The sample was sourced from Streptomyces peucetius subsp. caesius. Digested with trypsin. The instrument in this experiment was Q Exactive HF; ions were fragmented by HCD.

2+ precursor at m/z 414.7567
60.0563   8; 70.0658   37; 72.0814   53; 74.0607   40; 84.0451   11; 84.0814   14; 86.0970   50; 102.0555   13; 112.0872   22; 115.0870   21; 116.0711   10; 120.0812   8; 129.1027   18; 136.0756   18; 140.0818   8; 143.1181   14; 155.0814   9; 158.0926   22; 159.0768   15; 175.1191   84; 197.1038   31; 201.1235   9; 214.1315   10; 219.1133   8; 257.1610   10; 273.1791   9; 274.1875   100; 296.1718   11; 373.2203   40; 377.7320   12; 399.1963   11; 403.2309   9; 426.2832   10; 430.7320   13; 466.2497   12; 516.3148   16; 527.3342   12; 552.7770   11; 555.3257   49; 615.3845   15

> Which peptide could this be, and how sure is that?
GRVLEVR
Probability: 0.99

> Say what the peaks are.
  72.08 Imm-V
  84.05 Imm-E-H2O
  86.10 Imm-L/I
  102.06 Imm-E
  112.09 Imm-R-NH3
  158.09 y1-NH3+
  175.12 y1+
  197.10 b2-NH3+
  214.13 b2+
  257.16 y2-NH3+
  274.19 y2+
  296.17 b3-NH3+
  377.73 y6-NH3++
  403.23 y3+
  426.28 b4+
  516.31 y4+
  527.33 a5+
  555.33 b5+
  615.38 y5+

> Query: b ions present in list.
b2, b4 and b5.

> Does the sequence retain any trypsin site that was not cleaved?
No cut occurred after R2, so the count is 1.

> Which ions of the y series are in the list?
y1, y2, y3, y4 and y5.